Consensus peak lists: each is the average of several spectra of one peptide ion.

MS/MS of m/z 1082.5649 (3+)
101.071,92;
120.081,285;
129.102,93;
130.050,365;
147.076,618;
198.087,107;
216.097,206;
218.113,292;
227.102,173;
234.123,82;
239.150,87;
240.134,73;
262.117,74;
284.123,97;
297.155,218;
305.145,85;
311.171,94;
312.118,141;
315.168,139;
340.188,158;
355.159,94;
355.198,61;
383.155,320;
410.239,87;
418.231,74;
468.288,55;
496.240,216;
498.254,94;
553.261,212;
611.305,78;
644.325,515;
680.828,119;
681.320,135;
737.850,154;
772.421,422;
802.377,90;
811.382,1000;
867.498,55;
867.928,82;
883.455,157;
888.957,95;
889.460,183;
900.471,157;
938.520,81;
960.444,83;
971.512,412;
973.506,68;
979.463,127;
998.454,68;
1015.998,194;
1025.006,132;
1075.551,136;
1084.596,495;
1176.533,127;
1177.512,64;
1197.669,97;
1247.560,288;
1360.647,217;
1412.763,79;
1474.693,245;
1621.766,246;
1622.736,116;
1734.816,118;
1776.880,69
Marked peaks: 147.076: y1 +Q, 218.113: y2 +A, 305.145: y3 +S, 418.231: y4 +L, 644.325: y6 +PE, 772.421: y7 +K, 900.471: y8 +Q, 971.512: y9 +A, 1084.596: y10 +L, 1197.669: y11 +I, 1412.763: y13 +NT, 312.118: b3 +Q[Gln->pyro-Glu]EA, 383.155: b4 +A, 496.240: b5 +L, 553.261: b6 +G, 681.320: b8 +AG, 960.444: b11 +AAH, 1176.533: b13 +SE, 1247.560: b14 +A, 1360.647: b15 +L, 680.828: b15(2+), 1474.693: b16 +N, 737.850: b16(2+), 1621.766: b17 +F, 811.382: b17(2+), 867.928: b18(2+) +I, 1025.006: b21(2+) +VNT, 130.050: y1-NH3, 883.455: y8-NH3, 802.377: b17-H2O(2+), 1015.998: b21-H2O(2+), 284.123: a3, 355.159: a4, 198.087: internal NT-H2O, 216.097: internal NT, 227.102: internal PE, 234.123: internal NF-CO, 262.117: internal NF, 297.155: internal VNT-H2O, 315.168: internal VNT, 340.188: internal PEL, 355.198: internal KPE, 468.288: internal KPEL, 498.254: internal PELSA, 101.071: immonium Q, 120.081: immonium F
Call: Q[Gln->pyro-Glu]EAALGAGAAHSEALNFIVNTILAQKPELSAQ (99%)
Molecular formula: C143H229N39O47
Explained intensity: 85%
From protein: Acetate kinase (ackA, P0A6A3)
Residues the ladder does not order: Q1-A3, A7-G8, A9-H11, S12-E13, N20-T21, P27-E28

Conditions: Material from Escherichia coli was analysed. The fragmentation method was HCD.